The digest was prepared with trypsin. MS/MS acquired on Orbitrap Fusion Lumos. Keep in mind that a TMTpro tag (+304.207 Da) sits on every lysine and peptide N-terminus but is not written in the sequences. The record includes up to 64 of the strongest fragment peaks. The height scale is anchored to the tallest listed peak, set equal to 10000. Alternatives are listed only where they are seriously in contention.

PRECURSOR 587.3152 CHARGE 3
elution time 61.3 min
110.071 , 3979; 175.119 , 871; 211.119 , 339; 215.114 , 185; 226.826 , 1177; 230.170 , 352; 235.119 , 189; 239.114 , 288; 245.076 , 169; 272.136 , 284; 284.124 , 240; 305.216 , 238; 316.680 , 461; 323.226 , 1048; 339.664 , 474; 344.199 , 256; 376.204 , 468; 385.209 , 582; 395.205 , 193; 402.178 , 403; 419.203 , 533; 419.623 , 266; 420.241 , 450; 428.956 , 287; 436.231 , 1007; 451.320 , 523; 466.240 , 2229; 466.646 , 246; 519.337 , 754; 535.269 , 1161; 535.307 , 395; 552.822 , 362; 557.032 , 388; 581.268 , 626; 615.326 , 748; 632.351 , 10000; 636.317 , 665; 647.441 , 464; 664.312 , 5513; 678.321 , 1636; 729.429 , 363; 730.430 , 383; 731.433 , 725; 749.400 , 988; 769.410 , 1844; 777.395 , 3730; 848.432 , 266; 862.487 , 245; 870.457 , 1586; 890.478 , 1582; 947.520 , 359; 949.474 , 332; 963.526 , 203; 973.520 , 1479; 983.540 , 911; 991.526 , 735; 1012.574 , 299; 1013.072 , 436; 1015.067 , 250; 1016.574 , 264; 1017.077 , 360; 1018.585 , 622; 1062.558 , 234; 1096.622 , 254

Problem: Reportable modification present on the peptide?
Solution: No.

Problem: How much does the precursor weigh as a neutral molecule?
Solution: Neutral mass = 3 × (m/z − 1.00728) = 1758.924 Da.

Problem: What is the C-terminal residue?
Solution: R (arginine).

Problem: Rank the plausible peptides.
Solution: {"DDEILTHPVFNR": "very strong"}

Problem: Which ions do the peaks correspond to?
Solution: 110.071 [imm H], 175.119 [y1], 211.119 [internal-TH-CO], 235.119 [internal-HP], 239.114 [internal-TH], 245.076 [internal-DE], 272.136 [y2-NH3], 305.216 [intact tag], 316.680 [y5^2], 344.199 [internal-PVF], 385.209 [y6^2], 419.203 [y3-NH3], 420.241 [b1], 436.231 [y3], 535.269 [b2], 615.326 [y5-NH3], 632.351 [y5], 636.317 [a3], 664.312 [b3], 749.400 [a4], 769.410 [y6], 777.395 [b4], 862.487 [a5], 870.457 [y7], 890.478 [b5], 963.526 [a6], 973.520 [b6-H2O], 983.540 [y8], 991.526 [b6], 1096.622 [y9]

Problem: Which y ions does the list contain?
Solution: y1, y3, y5, y6, y7, y8 and y9.

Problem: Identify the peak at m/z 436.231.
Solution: That peak, m/z 436.231, is y3: the last 3 residues (FNR), charge 1+.

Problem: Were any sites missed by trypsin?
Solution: The peptide contains none.